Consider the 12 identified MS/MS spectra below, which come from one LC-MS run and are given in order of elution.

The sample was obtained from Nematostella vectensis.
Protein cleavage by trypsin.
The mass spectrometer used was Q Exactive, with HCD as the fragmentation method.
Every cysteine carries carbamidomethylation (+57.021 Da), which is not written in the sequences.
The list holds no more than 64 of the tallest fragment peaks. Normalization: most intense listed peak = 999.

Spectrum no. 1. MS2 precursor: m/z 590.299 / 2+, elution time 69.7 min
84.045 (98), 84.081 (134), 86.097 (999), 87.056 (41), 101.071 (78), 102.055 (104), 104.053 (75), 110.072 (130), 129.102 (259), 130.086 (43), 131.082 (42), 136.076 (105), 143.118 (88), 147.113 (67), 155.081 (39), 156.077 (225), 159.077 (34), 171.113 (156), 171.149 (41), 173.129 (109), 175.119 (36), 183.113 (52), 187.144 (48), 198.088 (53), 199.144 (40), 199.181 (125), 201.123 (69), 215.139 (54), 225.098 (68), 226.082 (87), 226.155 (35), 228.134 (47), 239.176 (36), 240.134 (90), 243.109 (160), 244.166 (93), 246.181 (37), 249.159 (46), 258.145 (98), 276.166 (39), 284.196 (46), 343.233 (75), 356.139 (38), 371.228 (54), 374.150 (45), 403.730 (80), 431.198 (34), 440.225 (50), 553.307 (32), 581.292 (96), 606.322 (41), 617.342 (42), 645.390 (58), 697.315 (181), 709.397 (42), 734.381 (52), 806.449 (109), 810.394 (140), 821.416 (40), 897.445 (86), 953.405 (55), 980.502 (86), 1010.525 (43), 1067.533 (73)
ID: QNMPGVINGIH
Chance of being right: 0.99
PTMs: none
Intensity explained: 48%
Protein's organism: Nematostella vectensis
Termini: one end was not made by the enzyme
Ion assignments:
| m/z | ion |
|---|---|
| 84.045 | imm Q-NH3 |
| 86.097 | imm L/I |
| 87.056 | imm N |
| 101.071 | a1 |
| 104.053 | imm M |
| 110.072 | imm H |
| 143.118 | GI-CO internal |
| 155.081 | PG internal |
| 156.077 | y1 |
| 171.113 | GI internal |
| 225.098 | b2-H2O |
| 226.082 | b2-NH3 |
| 228.134 | IN internal |
| 243.109 | b2 |
| 356.139 | b3-H2O |
| 374.150 | b3 |
| 403.730 | y8^2 |
| 440.225 | y4 |
| 553.307 | y5 |
| 581.292 | prec-H2O^2 |
| 709.397 | y7 |
| 806.449 | y8 |

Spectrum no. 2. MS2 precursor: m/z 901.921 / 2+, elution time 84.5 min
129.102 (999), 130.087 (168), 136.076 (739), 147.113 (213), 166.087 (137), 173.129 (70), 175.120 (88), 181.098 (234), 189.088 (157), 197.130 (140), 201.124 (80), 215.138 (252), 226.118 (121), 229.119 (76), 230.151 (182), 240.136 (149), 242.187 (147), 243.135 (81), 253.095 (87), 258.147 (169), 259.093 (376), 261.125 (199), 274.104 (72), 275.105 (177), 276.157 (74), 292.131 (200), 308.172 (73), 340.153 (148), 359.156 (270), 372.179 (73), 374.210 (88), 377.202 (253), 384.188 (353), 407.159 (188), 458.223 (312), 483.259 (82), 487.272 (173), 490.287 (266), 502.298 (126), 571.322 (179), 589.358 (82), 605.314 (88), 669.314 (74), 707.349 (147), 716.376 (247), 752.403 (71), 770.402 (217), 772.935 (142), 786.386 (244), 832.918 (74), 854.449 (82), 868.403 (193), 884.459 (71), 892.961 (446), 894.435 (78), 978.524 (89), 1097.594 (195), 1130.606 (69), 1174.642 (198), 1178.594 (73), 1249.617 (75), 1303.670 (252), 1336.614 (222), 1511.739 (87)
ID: YQDFASRPQQDISTF
Chance of being right: 0.90
PTMs: none
Intensity explained: 18%
Protein's organism: Nematostella vectensis
Termini: one end was not made by the enzyme
Ion assignments:
| m/z | ion |
|---|---|
| 136.076 | imm Y |
| 166.087 | y1 |
| 275.105 | b2-NH3 |
| 292.131 | b2 |
| 407.159 | b3 |
| 868.403 | b7 |
| 1178.594 | y10 |
| 1249.617 | y11 |
| 1336.614 | b11 |
| 1511.739 | y13 |

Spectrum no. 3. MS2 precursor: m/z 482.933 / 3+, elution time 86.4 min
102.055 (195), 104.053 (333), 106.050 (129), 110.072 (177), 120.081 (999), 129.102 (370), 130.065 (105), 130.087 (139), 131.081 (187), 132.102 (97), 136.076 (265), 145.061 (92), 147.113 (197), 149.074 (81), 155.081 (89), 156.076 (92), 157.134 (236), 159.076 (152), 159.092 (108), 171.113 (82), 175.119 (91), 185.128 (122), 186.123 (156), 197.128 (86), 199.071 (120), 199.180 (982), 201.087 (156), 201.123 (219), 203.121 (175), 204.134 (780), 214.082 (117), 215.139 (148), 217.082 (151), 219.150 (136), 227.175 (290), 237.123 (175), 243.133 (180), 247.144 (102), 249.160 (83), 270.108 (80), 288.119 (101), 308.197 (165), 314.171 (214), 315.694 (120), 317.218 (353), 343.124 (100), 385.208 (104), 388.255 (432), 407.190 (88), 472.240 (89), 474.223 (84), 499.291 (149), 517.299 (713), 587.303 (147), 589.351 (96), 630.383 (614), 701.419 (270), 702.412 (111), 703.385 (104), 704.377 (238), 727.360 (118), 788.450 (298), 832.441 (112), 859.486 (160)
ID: LIGSSEASAIEAIGK as its M+1 isotope
Chance of being right: 0.99
PTMs: none
Intensity explained: 64%
Protein's organism: Nematostella vectensis
Ion assignments:
| m/z | ion |
|---|---|
| 102.055 | imm E |
| 129.102 | y1-H2O |
| 130.087 | y1-NH3 |
| 131.081 | AS-CO internal |
| 145.061 | GS internal |
| 147.113 | y1 |
| 157.134 | AI-CO internal |
| 159.076 | AS internal |
| 171.113 | IG internal |
| 185.128 | AI internal |
| 186.123 | y2-H2O |
| 199.071 | SE-H2O internal |
| 199.180 | a2 |
| 201.087 | EA internal |
| 204.134 | y2 |
| 215.139 | IE-CO internal |
| 217.082 | SE internal |
| 227.175 | b2 |
| 243.133 | IE internal |
| 270.108 | SEA-H2O internal |
| 288.119 | SEA internal |
| 314.171 | AIE internal |
| 315.694 | y6^2 |
| 317.218 | y3 |
| 385.208 | AIEA internal |
| 388.255 | y4 |
| 499.291 | y5-H2O |
| 517.299 | y5 |
| 587.303 | b6 |
| 630.383 | y6 |
| 701.419 | y7 |
| 727.360 | b8-H2O |
| 788.450 | y8 |
| 859.486 | y9 |

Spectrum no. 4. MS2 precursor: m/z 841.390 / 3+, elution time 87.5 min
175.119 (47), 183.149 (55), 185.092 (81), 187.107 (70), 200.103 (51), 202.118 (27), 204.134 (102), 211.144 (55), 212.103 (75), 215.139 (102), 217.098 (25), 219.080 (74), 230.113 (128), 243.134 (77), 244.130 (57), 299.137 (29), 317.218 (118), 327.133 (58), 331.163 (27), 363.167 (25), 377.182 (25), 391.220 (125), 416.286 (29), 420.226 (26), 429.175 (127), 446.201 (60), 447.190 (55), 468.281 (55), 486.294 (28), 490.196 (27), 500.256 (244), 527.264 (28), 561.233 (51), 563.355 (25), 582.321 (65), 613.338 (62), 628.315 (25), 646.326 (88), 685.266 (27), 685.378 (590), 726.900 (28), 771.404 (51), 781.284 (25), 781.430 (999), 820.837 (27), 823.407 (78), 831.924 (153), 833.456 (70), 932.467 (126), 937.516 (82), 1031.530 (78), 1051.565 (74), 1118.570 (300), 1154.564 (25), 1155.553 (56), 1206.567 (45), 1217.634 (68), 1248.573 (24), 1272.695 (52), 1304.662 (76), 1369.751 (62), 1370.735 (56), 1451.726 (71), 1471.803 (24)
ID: AM(+15.99)ADKLPYGCCWNGVPAIGPNGR as its M+2 isotope
Chance of being right: 0.90
PTMs: oxidation on M2
Intensity explained: 34%
Protein's organism: Nematostella vectensis
Ion assignments:
| m/z | ion |
|---|---|
| 175.119 | y1 |
| 219.080 | b2 |
| 391.220 | y8^2 |
| 500.256 | y5 |
| 582.321 | b6-CH4SO |
| 613.338 | y6 |
| 628.315 | b6-H2O |
| 646.326 | b6 |
| 781.430 | y8 |
| 820.837 | b14^2 |
| 937.516 | y10 |
| 1051.565 | y11 |

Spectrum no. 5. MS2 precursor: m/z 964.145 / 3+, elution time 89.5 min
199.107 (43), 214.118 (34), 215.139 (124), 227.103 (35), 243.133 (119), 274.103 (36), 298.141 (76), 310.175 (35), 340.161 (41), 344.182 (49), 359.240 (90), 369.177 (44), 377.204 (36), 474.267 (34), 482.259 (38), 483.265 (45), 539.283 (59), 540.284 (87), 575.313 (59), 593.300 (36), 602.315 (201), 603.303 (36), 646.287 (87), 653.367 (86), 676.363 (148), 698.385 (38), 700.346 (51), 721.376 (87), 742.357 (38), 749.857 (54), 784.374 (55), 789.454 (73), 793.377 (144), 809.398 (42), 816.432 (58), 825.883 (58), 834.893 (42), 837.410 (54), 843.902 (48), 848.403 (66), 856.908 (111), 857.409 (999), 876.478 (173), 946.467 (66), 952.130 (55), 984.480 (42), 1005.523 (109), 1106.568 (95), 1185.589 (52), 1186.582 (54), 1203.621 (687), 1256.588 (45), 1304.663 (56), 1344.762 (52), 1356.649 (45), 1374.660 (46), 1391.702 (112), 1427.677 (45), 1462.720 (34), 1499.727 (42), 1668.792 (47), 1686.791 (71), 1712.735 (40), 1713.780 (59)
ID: LESGELAHFKDEAASTPTESLTTDLAR as its M+1 isotope
Chance of being right: 0.99
PTMs: none
Intensity explained: 52%
Protein's organism: Nematostella vectensis
Ion assignments:
| m/z | ion |
|---|---|
| 199.107 | TP internal |
| 215.139 | a2 |
| 243.133 | b2 |
| 274.103 | ESG internal |
| 359.240 | y3 |
| 369.177 | b4-H2O |
| 474.267 | y4 |
| 575.313 | y5 |
| 602.315 | y11^2 |
| 676.363 | y6 |
| 700.346 | b7 |
| 749.857 | b14^2 |
| 784.374 | b15-H2O^2 |
| 789.454 | y7 |
| 793.377 | b15^2 |
| 834.893 | b16-H2O^2 |
| 837.410 | b8 |
| 843.902 | b16^2 |
| 876.478 | y8 |
| 984.480 | b9 |
| 1005.523 | y9 |
| 1106.568 | y10 |
| 1186.582 | y11-NH3 |
| 1203.621 | y11 |
| 1304.663 | y12 |
| 1356.649 | b12 |
| 1374.660 | y13-NH3 |
| 1391.702 | y13 |
| 1427.677 | b13 |
| 1668.792 | b16-H2O |
| 1686.791 | b16 |

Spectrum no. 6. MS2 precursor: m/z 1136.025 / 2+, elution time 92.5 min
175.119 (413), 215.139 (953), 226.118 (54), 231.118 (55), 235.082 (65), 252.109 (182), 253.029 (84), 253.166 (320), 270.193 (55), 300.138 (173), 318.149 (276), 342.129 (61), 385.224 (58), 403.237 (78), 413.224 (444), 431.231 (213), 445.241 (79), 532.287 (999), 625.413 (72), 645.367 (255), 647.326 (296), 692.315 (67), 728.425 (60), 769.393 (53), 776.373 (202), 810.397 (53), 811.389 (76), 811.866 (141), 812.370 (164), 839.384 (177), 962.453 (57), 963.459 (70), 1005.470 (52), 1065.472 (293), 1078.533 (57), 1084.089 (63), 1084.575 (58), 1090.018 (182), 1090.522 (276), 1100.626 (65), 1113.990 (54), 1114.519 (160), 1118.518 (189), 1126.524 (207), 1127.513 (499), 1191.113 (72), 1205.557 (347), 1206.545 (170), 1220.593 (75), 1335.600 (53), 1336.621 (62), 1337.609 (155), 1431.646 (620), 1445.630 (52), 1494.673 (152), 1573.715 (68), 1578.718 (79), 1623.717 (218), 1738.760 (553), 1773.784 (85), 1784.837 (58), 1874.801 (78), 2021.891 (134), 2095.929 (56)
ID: LRFDCFPEAGATEELCQAR as its M+1 isotope
Chance of being right: 0.90
PTMs: only the fixed ones
Intensity explained: 47%
Protein's organism: Nematostella vectensis
Ion assignments:
| m/z | ion |
|---|---|
| 175.119 | y1 |
| 253.166 | b2-NH3 |
| 270.193 | b2 |
| 532.287 | b4 |
| 647.326 | y5 |
| 692.315 | b5 |
| 776.373 | y6 |
| 811.389 | a6 |
| 812.370 | b14^2 |
| 839.384 | b6 |
| 1065.472 | b8 |
| 1118.518 | b9-H2O |
| 1126.524 | prec-H2O^2 |
| 1205.557 | y11 |
| 1431.646 | y13 |
| 1494.673 | b13 |
| 1578.718 | y14 |
| 1623.717 | b14 |
| 1738.760 | y15 |
| 2095.929 | b18 |

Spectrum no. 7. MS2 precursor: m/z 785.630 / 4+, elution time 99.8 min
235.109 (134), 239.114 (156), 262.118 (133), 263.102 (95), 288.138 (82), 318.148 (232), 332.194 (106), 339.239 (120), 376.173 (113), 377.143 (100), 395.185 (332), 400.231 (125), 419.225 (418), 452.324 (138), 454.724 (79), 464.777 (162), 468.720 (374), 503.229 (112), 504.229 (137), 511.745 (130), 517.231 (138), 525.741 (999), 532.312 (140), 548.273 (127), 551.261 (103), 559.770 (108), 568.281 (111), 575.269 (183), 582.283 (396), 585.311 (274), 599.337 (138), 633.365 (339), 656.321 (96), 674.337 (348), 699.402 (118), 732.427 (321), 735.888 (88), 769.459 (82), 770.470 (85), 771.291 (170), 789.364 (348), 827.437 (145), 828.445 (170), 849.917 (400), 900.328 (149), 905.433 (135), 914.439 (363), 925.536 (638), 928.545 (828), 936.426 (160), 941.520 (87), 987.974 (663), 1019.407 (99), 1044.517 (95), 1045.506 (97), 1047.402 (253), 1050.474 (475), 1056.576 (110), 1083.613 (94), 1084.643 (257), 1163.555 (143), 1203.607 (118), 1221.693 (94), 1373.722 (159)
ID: THHQAVDFNIFEGMECHGVPVVTISQGK as its M+2 isotope
Chance of being right: 0.99
PTMs: only the fixed ones
Intensity explained: 65%
Protein's organism: Nematostella vectensis
Ion assignments:
| m/z | ion |
|---|---|
| 235.109 | DF-CO internal |
| 239.114 | b2 |
| 262.118 | FN internal |
| 263.102 | DF internal |
| 288.138 | b5^2 |
| 332.194 | y3 |
| 376.173 | b3 |
| 377.143 | DFN internal |
| 395.185 | b7^2 |
| 419.225 | y4 |
| 464.777 | y9^2 |
| 468.720 | b8^2 |
| 504.229 | b4 |
| 517.231 | b9-NH3^2 |
| 525.741 | b9^2 |
| 532.312 | y5 |
| 575.269 | b5 |
| 582.283 | b10^2 |
| 656.321 | b6-H2O |
| 674.337 | b6 |
| 732.427 | y7 |
| 789.364 | b7 |
| 849.917 | y16^2 |
| 905.433 | y17-H2O^2 |
| 914.439 | y17^2 |
| 928.545 | y9 |
| 936.426 | b8 |
| 987.974 | y18^2 |
| 1044.517 | y19^2 |
| 1050.474 | b9 |
| 1084.643 | y11 |
| 1163.555 | b10 |
| 1221.693 | y12 |

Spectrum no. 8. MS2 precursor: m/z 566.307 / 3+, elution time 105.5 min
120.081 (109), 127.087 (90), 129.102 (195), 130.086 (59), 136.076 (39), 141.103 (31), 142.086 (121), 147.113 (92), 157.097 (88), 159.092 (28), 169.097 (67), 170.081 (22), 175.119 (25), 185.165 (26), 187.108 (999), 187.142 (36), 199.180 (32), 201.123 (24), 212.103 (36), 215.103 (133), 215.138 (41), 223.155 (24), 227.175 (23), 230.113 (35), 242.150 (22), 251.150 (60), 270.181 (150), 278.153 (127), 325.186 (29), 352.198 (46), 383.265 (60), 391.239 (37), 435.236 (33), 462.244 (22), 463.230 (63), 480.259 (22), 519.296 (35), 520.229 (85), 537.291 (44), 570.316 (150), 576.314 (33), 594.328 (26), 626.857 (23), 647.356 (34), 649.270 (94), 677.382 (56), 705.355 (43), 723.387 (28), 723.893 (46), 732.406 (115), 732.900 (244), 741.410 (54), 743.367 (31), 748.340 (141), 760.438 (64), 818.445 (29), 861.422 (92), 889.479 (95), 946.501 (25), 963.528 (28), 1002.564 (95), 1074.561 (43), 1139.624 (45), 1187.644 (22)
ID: DVQTLHLELQQIMK as its M+1 isotope
Chance of being right: 0.99
PTMs: none
Intensity explained: 61%
Protein's organism: Nematostella vectensis
Ion assignments:
| m/z | ion |
|---|---|
| 129.102 | y1-H2O |
| 130.086 | y1-NH3 |
| 147.113 | y1 |
| 187.108 | a2 |
| 187.142 | TL-CO internal |
| 212.103 | QT-H2O internal |
| 215.103 | b2 |
| 215.138 | TL internal |
| 223.155 | LH-CO internal |
| 230.113 | QT internal |
| 242.150 | LQ internal |
| 251.150 | LH internal |
| 278.153 | y2 |
| 352.198 | TLH internal |
| 391.239 | y3 |
| 480.259 | QTLH internal |
| 519.296 | y4 |
| 570.316 | y9^2 |
| 626.857 | y10^2 |
| 647.356 | y5 |
| 677.382 | y11^2 |
| 732.406 | y12-H2O^2 |
| 732.900 | y12-NH3^2 |
| 741.410 | y12^2 |
| 760.438 | y6 |
| 889.479 | y7 |
| 1002.564 | y8 |
| 1139.624 | y9 |

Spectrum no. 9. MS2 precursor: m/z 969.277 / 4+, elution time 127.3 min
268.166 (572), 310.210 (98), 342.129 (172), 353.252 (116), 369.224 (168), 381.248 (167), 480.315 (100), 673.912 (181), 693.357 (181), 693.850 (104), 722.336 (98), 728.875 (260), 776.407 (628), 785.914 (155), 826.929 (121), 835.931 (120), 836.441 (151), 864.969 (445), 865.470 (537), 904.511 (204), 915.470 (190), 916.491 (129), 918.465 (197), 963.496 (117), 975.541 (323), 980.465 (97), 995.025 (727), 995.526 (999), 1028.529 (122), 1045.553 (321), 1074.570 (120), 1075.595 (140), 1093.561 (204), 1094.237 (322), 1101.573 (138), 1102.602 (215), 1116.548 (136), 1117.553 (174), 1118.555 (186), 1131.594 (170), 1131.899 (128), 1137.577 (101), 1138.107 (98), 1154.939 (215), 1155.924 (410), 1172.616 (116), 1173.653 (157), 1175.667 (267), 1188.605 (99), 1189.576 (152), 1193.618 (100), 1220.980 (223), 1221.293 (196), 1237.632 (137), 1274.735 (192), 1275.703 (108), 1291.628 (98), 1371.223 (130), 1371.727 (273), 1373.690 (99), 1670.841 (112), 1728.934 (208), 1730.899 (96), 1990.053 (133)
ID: VIPVAIGDEVHPGELAALTPYPEDIVTVAKPFYPPR as its M+3 isotope
Chance of being right: 0.90
PTMs: none
Intensity explained: 53%
Protein's organism: Nematostella vectensis
Ion assignments:
| m/z | ion |
|---|---|
| 268.166 | PVA internal |
| 310.210 | b3 |
| 342.129 | PED internal |
| 369.224 | y3 |
| 381.248 | IPVA internal |
| 480.315 | b5 |
| 776.407 | y6 |
| 864.969 | y15^2 |
| 865.470 | y15^2 iso1 |
| 904.511 | y7 |
| 975.541 | y8 |
| 995.025 | y17^2 |
| 995.526 | y17^2 iso1 |
| 1045.553 | y18^2 |
| 1074.570 | y29^3 |
| 1093.561 | y30^3 |
| 1154.939 | y32^3 |
| 1175.667 | y10 |
| 1274.735 | y11 |
| 1371.223 | y25^2 |
| 1371.727 | y25^2 iso1 |
| 1728.934 | y15 |

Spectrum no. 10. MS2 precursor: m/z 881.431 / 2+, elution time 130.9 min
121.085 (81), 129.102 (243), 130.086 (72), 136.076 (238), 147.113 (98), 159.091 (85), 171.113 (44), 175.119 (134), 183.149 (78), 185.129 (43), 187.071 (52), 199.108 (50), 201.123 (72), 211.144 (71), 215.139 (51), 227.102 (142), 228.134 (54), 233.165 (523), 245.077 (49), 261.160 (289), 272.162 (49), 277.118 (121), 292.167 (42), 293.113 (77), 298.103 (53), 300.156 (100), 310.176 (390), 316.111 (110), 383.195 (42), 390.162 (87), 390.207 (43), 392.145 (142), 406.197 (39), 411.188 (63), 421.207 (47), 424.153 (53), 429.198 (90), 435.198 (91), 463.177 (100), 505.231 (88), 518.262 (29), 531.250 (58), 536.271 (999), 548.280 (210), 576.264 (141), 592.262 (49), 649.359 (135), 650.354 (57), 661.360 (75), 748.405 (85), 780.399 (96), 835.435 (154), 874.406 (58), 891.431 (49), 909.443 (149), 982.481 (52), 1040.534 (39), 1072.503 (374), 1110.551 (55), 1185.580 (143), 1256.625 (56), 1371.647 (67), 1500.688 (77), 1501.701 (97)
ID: LFEDAIYEMLPEYK as its M+1 isotope
Chance of being right: 0.99
PTMs: none
Intensity explained: 76%
Protein's organism: Nematostella vectensis
Ion assignments:
| m/z | ion |
|---|---|
| 129.102 | y1-H2O |
| 130.086 | y1-NH3 |
| 136.076 | imm Y |
| 147.113 | y1 |
| 183.149 | LP-CO internal |
| 185.129 | AI internal |
| 187.071 | DA internal |
| 199.108 | PE-CO internal |
| 211.144 | LP internal |
| 227.102 | PE internal |
| 233.165 | a2 |
| 245.077 | ED internal |
| 261.160 | b2 |
| 277.118 | FE internal |
| 292.167 | y2-H2O |
| 293.113 | YE internal |
| 298.103 | EDA-H2O internal |
| 300.156 | DAI internal |
| 310.176 | y2 |
| 316.111 | EDA internal |
| 390.207 | b3 |
| 392.145 | FED internal |
| 406.197 | IYE internal |
| 421.207 | y3-H2O |
| 424.153 | YEM internal |
| 429.198 | EDAI internal |
| 505.231 | b4 |
| 518.262 | y4-H2O |
| 536.271 | y4 |
| 576.264 | b5 |
| 649.359 | y5 |
| 780.399 | y6 |
| 891.431 | y7-H2O |
| 909.443 | y7 |
| 1072.503 | y8 |
| 1185.580 | y9 |
| 1256.625 | y10 |
| 1371.647 | y11 |
| 1500.688 | y12 |
| 1501.701 | y12 iso1 |

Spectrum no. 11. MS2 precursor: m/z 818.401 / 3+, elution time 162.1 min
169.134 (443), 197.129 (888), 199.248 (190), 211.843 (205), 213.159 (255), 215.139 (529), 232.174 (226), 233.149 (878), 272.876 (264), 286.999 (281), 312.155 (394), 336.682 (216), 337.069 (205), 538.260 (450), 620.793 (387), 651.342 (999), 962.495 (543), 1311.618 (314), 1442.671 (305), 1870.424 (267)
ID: VSDHVLPVDYDAMVETLFTSTL as its M+1 isotope
Chance of being right: 0.90
PTMs: none
Intensity explained: 74%
Protein's organism: Nematostella vectensis
Ion assignments:
| m/z | ion |
|---|---|
| 169.134 | PV-CO internal |
| 197.129 | PV internal |
| 213.159 | VL internal |
| 215.139 | y2-H2O |
| 233.149 | y2 |
| 312.155 | PVD internal |
| 538.260 | b5 |
| 620.793 | b11^2 |
| 651.342 | b6 |
| 962.495 | b9 |
| 1311.618 | b12 |

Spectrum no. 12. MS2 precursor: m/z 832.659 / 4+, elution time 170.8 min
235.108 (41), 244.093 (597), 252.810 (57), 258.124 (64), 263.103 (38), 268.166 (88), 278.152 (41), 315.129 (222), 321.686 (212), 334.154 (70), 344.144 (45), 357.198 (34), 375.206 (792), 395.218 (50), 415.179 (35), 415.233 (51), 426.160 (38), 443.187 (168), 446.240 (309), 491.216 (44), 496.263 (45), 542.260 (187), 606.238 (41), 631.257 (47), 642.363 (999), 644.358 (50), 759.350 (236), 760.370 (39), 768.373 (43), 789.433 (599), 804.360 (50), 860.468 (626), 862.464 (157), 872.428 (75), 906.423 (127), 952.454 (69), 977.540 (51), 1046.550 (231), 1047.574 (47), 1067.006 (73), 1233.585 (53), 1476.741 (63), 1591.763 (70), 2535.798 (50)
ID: DQAQVDFLDDLLKTDGELDFWAFPVAPMK as its M+3 isotope
Chance of being right: 0.90
PTMs: none
Intensity explained: 81%
Protein's organism: Nematostella vectensis
Ion assignments:
| m/z | ion |
|---|---|
| 235.108 | DF-CO internal |
| 244.093 | b2 |
| 258.124 | WA internal |
| 263.103 | DF internal |
| 268.166 | PVA internal |
| 278.152 | y2 |
| 315.129 | b3 |
| 321.686 | y6^2 |
| 334.154 | FW internal |
| 344.144 | LDD internal |
| 357.198 | y3-H2O |
| 375.206 | y3 |
| 395.218 | y7^2 |
| 415.233 | AFPV internal |
| 426.160 | b4-NH3 |
| 443.187 | b4 |
| 446.240 | y4 |
| 491.216 | DFLD internal |
| 542.260 | b5 |
| 642.363 | y6 |
| 789.433 | y7 |
| 804.360 | b7 |
| 860.468 | y8 |
| 952.454 | b17^2 |
| 1046.550 | y9 |